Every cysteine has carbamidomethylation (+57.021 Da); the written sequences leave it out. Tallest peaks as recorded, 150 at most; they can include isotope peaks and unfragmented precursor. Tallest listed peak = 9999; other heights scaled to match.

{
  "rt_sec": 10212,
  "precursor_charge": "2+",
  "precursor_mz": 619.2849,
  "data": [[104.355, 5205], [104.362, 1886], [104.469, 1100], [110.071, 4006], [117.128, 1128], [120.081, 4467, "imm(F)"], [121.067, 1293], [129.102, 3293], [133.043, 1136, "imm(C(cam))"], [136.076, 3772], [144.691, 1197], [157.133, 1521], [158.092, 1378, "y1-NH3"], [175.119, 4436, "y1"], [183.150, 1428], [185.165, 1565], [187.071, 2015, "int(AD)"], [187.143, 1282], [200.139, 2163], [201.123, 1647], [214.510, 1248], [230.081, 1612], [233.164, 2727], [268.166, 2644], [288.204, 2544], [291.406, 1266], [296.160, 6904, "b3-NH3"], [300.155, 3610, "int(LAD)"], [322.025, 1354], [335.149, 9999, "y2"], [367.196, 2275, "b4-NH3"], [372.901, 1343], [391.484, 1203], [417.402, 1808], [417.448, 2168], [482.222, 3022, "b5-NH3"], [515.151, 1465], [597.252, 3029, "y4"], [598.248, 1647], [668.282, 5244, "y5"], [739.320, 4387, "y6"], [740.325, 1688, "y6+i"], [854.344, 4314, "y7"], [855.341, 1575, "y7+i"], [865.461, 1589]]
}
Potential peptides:
1) QALADAAFDCR - 0.99
Precursor error: -0.4 ppm | Matched intensity: 51% | Cleavages seen: 6 of 10 | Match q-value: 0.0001 | Protein's organism: Bordetella bronchiseptica

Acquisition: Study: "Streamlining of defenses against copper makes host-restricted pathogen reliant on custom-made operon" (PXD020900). In terms of species, the sample is from Bordetella bronchiseptica. Sample details: material: cells; medium: Stainer-Scholte medium. Enzymatic digestion was performed using trypsin. Measured on Q Exactive.